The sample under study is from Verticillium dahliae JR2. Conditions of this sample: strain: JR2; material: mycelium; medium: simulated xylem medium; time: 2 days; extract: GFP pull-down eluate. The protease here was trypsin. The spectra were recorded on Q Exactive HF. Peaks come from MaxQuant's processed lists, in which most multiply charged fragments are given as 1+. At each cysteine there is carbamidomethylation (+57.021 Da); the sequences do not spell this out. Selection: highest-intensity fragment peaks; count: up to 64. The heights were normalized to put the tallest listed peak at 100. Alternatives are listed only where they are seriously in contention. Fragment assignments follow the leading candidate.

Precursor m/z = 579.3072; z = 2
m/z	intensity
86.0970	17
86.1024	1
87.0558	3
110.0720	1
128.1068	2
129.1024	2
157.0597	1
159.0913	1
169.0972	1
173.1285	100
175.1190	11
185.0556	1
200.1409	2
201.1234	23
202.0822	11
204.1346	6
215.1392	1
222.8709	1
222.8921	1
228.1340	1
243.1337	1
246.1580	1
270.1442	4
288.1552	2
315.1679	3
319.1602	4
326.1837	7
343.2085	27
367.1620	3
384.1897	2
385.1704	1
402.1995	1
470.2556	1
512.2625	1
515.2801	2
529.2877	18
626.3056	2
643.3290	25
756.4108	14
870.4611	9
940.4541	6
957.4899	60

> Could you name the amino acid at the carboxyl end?
Arginine, i.e. R.

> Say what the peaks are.
175.1190 y1 +R, 246.1580 y2 +A, 343.2085 y3 +P, 529.2877 y4 +W, 643.3290 y5 +N, 756.4108 y6 +L, 870.4611 y7 +N, 957.4899 y8 +S, 201.1234 b2 +SI, 288.1552 b3 +S, 402.1995 b4 +N, 515.2801 b5 +L, 326.1837 y3-17, 512.2625 y4-17, 626.3056 y5-17, 940.4541 y8-17, 270.1442 b3-18, 384.1897 b4-18, 385.1704 b4-17, 173.1285 a2, 169.0972 int PA, 200.1409 int NL-28, 202.0822 int SN, 228.1340 int NL, 315.1679 int ISN, 86.0970 L/I immonium, 87.0558 N immonium, 159.0913 W immonium

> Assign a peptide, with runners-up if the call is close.
SISNLNWPAR - 99%